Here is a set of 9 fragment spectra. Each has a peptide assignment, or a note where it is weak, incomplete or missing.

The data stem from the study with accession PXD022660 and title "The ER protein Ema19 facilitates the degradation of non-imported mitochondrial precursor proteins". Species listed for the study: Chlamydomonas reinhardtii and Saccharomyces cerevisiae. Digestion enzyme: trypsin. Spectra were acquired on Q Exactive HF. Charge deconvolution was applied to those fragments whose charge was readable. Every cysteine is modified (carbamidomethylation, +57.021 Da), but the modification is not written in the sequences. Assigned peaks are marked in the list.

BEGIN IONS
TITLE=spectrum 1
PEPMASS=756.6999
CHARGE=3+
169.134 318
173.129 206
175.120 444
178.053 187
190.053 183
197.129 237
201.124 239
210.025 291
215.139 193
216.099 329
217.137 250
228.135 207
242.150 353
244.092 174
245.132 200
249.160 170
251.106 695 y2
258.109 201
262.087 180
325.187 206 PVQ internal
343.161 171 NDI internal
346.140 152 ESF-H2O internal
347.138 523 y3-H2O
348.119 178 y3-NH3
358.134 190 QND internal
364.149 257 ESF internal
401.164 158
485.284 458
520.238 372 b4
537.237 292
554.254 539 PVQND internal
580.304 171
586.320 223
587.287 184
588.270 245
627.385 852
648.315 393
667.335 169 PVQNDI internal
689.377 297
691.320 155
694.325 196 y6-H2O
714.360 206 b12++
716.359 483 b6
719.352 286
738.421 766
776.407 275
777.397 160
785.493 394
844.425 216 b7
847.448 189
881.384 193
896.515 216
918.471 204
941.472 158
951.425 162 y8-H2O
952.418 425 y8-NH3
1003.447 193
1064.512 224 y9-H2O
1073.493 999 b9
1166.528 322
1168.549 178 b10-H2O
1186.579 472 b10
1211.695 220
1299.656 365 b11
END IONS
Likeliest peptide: FKDEPVQNDILQESFINTM (90%)
Species: Saccharomyces cerevisiae; Order not fixed by the main ion series: F1-E4, P5-V6, N8-D9, E13-N17, T18-M19

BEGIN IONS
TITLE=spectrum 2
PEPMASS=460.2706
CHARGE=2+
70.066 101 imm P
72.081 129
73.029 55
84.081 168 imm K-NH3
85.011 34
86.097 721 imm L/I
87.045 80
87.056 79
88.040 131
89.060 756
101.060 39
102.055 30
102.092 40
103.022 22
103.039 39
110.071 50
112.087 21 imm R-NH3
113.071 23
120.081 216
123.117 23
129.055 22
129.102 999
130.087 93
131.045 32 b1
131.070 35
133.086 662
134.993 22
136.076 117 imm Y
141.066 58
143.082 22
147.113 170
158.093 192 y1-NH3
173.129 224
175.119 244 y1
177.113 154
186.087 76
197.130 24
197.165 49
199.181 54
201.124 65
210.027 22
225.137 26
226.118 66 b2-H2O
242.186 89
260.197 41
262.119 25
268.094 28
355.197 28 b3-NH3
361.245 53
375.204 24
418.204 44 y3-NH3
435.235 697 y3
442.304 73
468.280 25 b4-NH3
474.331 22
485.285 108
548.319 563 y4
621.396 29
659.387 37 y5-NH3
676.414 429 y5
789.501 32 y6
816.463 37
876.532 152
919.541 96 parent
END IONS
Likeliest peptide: (carb)-SLKLPYR (90%)
Species: Saccharomyces cerevisiae; Order not fixed by the main ion series: P5-Y6

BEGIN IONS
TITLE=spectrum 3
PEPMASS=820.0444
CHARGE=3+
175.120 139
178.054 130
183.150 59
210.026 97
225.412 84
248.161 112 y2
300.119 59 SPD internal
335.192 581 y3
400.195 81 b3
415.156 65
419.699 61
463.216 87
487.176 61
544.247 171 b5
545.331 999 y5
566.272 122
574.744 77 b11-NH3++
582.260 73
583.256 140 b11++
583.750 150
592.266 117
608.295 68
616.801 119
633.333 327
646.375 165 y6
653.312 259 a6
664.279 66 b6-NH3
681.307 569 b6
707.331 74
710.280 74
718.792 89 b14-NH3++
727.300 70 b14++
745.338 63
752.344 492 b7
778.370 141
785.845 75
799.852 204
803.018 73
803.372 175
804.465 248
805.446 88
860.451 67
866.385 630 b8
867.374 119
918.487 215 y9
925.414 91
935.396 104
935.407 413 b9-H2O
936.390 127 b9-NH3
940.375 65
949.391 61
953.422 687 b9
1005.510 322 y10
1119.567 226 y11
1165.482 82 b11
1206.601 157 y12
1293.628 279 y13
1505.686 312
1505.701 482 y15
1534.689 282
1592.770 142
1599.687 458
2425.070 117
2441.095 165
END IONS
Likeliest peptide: (carb)-RAEGSHANSPDSSNSNGTTPISTK (90%)
Species: Saccharomyces cerevisiae; Order not fixed by the main ion series: R1-E3, G4-S5, P10-D11, N16-T18, P20-I21, T23-K24

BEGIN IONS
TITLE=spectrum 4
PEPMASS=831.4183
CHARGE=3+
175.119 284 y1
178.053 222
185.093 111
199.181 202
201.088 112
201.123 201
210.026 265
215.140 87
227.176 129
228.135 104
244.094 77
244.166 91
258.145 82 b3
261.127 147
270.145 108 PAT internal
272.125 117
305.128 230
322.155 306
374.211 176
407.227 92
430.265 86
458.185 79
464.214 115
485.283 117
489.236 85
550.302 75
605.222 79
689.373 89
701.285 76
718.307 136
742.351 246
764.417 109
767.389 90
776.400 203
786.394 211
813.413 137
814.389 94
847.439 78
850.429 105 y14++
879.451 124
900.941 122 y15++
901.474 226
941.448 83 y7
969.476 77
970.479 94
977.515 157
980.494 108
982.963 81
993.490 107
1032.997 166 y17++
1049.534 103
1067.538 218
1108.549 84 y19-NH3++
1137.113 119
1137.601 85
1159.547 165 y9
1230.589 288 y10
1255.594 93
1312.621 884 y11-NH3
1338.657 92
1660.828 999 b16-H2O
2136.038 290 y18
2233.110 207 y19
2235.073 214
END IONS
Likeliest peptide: SGIPATYTLEQVAAFEHEEKNR picked at isotope +2 (90%)
Species: Saccharomyces cerevisiae; Order not fixed by the main ion series: S1-I3, T6-Y7, L9-V12, A14-F15, E16-N21

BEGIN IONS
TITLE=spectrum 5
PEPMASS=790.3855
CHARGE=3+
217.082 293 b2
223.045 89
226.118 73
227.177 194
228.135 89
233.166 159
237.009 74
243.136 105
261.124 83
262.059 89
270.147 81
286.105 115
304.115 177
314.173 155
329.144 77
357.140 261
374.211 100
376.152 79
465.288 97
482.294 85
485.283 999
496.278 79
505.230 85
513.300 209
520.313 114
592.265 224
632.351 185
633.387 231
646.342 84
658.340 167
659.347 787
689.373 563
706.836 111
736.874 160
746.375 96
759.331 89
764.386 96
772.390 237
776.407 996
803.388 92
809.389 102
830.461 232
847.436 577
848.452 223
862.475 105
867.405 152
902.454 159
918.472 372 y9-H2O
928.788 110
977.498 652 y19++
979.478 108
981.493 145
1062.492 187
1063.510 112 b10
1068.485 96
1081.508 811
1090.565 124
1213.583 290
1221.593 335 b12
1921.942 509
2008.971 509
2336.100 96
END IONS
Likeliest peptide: SETPASTKNFSAPNVSSSSNSLR picked at isotope +1 (40%)

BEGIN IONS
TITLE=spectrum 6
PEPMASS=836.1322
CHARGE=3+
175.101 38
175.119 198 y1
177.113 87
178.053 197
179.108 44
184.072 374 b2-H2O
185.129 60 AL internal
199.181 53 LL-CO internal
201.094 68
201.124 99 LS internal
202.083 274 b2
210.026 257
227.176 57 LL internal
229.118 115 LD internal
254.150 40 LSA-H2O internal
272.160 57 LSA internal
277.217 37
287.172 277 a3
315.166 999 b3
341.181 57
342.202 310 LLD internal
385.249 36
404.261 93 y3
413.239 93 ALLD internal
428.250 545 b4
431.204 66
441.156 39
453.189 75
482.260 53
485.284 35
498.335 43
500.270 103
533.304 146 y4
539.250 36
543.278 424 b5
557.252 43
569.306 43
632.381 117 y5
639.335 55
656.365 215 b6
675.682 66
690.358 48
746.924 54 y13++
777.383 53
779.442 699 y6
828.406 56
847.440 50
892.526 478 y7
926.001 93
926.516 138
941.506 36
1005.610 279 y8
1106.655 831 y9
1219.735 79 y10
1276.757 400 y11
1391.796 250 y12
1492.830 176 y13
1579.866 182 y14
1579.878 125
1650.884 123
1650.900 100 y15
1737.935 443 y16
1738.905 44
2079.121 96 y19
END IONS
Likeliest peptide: (carb)-SALLDLLSASTDGLTLIFVETKR (90%)
Species: Saccharomyces cerevisiae; Order not fixed by the main ion series: S1-A2, T21-K22

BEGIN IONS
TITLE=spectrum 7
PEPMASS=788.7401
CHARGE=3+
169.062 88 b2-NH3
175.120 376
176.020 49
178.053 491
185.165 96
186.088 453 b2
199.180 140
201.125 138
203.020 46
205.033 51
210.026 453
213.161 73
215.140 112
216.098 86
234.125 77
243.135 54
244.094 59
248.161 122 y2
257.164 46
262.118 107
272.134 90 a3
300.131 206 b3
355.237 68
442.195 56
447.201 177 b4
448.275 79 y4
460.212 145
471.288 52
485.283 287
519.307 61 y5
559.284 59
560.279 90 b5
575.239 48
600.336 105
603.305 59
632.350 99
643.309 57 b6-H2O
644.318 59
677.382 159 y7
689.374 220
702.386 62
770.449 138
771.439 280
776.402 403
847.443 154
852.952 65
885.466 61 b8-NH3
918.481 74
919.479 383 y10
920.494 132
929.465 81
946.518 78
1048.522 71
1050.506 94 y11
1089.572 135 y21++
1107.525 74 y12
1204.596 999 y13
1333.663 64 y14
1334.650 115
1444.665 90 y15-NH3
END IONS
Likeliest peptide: NANFITLKQEPGMGGQSAASLTK picked at isotope +1 (99%)
Species: Saccharomyces cerevisiae; Order not fixed by the main ion series: N1-A2, T6-Q9, G14-Q16, S17-A18, S20-L21, T22-K23

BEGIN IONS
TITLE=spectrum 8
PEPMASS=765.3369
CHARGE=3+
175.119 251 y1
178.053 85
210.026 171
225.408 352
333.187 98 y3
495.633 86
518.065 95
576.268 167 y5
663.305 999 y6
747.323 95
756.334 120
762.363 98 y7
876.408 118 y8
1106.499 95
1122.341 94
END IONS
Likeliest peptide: GKETAQDNSQENDNVSNEGTR picked at isotope +1 (90%)
Species: Saccharomyces cerevisiae; Order not fixed by the main ion series: G1-D13, N17-E18, G19-T20

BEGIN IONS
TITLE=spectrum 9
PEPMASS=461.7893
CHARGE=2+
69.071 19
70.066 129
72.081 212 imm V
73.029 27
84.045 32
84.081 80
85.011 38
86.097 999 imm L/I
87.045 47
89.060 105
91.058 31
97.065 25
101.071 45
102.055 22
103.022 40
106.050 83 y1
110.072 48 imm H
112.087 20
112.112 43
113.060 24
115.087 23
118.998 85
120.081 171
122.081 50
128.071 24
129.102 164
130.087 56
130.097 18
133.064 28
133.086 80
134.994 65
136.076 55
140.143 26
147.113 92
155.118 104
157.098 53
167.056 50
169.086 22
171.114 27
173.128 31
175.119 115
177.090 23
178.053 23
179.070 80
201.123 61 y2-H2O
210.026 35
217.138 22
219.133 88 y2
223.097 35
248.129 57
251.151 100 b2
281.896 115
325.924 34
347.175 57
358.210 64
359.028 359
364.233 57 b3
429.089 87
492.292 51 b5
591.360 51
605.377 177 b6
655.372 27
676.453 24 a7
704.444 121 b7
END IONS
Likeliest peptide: IHIAGLVIS (99%)
Species: Saccharomyces cerevisiae; Order not fixed by the main ion series: I1-H2, A4-G5